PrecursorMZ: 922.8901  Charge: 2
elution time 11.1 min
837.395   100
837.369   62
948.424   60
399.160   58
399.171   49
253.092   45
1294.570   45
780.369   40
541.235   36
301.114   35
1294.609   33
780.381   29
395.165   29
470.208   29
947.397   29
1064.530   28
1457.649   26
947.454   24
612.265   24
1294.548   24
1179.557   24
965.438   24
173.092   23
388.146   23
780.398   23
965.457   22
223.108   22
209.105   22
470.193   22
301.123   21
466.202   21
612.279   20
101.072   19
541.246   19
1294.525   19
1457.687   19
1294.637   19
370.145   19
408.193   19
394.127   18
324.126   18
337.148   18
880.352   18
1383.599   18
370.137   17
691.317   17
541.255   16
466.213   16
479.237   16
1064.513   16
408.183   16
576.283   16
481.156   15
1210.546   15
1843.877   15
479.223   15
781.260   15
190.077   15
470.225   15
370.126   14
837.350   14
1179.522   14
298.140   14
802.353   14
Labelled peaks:
  101.072 imm Q
  301.114 b3
  370.137 b4-H2O
  388.146 b4
  394.127 int. YDD
  395.165 int. AAHD
  399.160 y4
  470.193 y5
  481.156 int. SYDD
  541.235 y6
  612.279 y7
  780.369 y9
  781.260 b7
  837.395 y10
  948.424 y11-NH3
  965.438 y11
  1064.513 y12
  1179.522 y13
  1294.570 y14
  1457.649 y15
ID: DGQSYDDVQGPAAAAHDAG
Estimated probability: 0.99
Other possibilities: none close
Modifications: none; Chemical formula: C75H109N23O32; Share of listed intensity explained: 40%; Cleavages seen: 12 of 18; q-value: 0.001; Protein: Cochlin (COCH, O43405); Protein positions: 475-493

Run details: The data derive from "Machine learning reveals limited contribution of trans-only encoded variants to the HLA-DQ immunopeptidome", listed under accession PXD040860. Sample origin: Homo sapiens. Experimental condition: run type: fraction series; strain: IHW09090; material: HLA-homozygous B lymphoblastoid cells; medium: RPMI with 15% fetal bovine serum and sodium pyruvate; extract: HLA-DQ-bound peptides (SPVL3 antibody affinity eluate); fraction: RP-HPLC fraction 17. No digest: the peptides were measured without adding a protease. Data were collected on TripleTOF 5600.